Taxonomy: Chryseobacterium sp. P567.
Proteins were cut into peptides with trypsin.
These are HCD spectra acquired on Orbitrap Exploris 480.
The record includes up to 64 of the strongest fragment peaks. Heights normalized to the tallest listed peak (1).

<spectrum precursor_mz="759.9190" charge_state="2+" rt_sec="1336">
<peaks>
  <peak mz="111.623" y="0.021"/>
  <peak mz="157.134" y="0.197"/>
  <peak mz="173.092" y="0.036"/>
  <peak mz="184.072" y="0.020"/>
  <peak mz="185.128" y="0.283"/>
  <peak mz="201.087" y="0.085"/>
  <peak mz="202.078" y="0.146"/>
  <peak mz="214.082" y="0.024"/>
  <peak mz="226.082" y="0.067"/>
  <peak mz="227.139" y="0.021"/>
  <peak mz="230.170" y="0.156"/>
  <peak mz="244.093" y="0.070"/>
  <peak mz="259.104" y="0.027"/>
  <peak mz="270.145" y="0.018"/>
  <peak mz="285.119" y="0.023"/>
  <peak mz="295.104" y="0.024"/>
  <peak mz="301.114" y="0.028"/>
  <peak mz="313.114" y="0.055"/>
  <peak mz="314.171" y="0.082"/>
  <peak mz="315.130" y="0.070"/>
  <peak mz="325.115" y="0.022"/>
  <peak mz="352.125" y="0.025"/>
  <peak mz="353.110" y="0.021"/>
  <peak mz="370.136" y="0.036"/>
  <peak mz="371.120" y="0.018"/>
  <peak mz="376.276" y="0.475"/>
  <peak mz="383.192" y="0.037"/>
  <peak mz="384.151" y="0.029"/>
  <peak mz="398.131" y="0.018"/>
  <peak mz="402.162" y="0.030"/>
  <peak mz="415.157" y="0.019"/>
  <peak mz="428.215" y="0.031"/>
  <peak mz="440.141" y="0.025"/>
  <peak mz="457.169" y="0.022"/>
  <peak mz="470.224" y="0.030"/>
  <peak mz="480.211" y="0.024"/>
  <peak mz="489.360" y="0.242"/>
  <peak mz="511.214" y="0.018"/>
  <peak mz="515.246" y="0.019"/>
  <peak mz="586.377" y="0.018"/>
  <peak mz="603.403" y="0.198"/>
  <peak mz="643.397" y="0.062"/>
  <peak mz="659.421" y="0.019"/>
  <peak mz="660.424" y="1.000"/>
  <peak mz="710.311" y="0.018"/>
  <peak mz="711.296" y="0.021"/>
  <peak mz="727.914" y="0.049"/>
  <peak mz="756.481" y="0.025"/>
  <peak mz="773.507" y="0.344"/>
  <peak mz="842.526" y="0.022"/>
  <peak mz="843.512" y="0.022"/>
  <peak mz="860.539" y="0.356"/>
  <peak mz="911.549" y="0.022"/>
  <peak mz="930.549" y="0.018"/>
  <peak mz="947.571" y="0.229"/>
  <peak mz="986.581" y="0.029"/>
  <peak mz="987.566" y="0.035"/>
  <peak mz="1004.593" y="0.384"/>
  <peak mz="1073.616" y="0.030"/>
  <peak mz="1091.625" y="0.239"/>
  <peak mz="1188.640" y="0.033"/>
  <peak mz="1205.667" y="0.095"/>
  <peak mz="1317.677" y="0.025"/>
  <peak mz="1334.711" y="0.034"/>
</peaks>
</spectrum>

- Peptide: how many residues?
  The peptide has 13 residues.

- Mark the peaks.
  - 157.13: a2
- 173.09: int. AE-CO
- 185.13: b2
- 201.09: int. AE
- 226.08: int. EN-H2O
- 230.17: intact tag
- 244.09: int. EN
- 259.10: int. NSG
- 314.17: b3
- 315.13: int. AEN
- 376.28: y1
- 402.16: int. AENS
- 428.22: b4
- 489.36: y2
- 515.25: b5
- 586.38: y3-NH3
- 603.40: y3
- 643.40: y4-NH3
- 660.42: y4
- 756.48: y5-NH3
- 773.51: y5
- 842.53: y6-H2O
- 843.51: y6-NH3
- 860.54: y6
- 930.55: y7-NH3
- 947.57: y7
- 986.58: y8-H2O
- 987.57: y8-NH3
- 1004.59: y8
- 1073.62: y9-H2O
- 1091.63: y9
- 1188.64: y10-NH3
- 1205.67: y10
- 1317.68: y11-NH3
- 1334.71: y11

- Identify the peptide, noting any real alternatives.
  IAENSGSSLGNLK[TMT6plex] (confidence 99%)

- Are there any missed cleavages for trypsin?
  No missed cleavages.

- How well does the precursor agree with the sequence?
  The calculated m/z comes out at 759.9199, for an error of -1.2 ppm.

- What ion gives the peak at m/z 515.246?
  mz=515.246; ion=b5; description=the first 5 residues (IAENS), charge 1+

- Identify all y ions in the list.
  y1, y2, y3, y4, y5, y6, y7, y8, y9, y10 and y11.